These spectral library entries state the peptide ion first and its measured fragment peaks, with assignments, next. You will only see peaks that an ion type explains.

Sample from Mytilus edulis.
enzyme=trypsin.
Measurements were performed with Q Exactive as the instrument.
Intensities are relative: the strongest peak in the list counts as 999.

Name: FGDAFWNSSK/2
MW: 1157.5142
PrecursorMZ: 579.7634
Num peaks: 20
84.081 82 immonium K-NH3
120.080 999 immonium F
129.102 107 y1-H2O+
130.086 23 y1-NH3+
147.112 45 y1+
159.091 64 immonium W
177.102 79 a2+
205.096 86 b2+
234.144 36 y2+
320.123 149 b3+
321.176 79 y3+
334.154 26 int(FW)
418.192 23 y4-NH3+
435.218 117 y4+
604.270 30 y5-NH3+
621.296 131 y5+
768.364 94 y6+
839.403 75 y7+
954.433 51 y8+
1011.451 104 y9+
Confidence: high

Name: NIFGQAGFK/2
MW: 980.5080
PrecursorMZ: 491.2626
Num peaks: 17
84.045 95 immonium Q-NH3
84.081 187 immonium K-NH3
86.097 999 immonium L/I
87.056 47 a1+
101.071 99 immonium Q
120.081 330 immonium F
129.102 275 y1-H2O+
130.086 78 y1-NH3+
147.112 124 y1+
200.139 794 a2+
228.134 101 b2+
294.181 50 y2+
333.155 59 int(FGQ)
351.203 81 y3+
422.240 114 y4+
607.318 150 y6+
754.386 341 y7+
Confidence: high

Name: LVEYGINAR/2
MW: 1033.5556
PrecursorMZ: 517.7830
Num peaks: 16
72.081 526 immonium V
84.044 224 immonium E-H2O
86.096 999 immonium L/I
87.055 62 immonium N
102.055 149 immonium E
136.075 200 immonium Y
175.118 178 y1+
185.164 597 a2+
213.159 201 b2+
343.170 62 y3-NH3+
360.196 87 y3+
530.302 212 y5+
693.364 297 y6+
804.394 68 y7-H2O+
822.407 548 y7+
921.477 58 y8+
Confidence: high

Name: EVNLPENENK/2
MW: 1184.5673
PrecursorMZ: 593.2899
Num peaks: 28
84.045 76 immonium E-H2O
84.081 103 immonium K-NH3
86.097 200 immonium L/I
87.055 140 immonium N
102.055 92 a1+
129.102 133 y1-H2O+
130.086 53 y1-NH3+
147.112 106 y1+
201.123 498 a2+
211.107 258 b2-H2O+
227.102 61 int(PE)
229.117 157 b2+
244.091 59 int(EN)
261.155 104 y2+
325.150 509 b3-H2O+
341.143 97 int(PEN)
343.160 226 b3+
365.670 58 y6++
372.186 53 y3-H2O+
390.196 48 y3+
470.187 164 int(PENE)
504.240 131 y4+
633.283 71 y5+
712.323 54 y6-H2O+
713.306 142 y6-NH3+
730.334 999 y6+
843.417 75 y7+
957.456 119 y8+
Confidence: high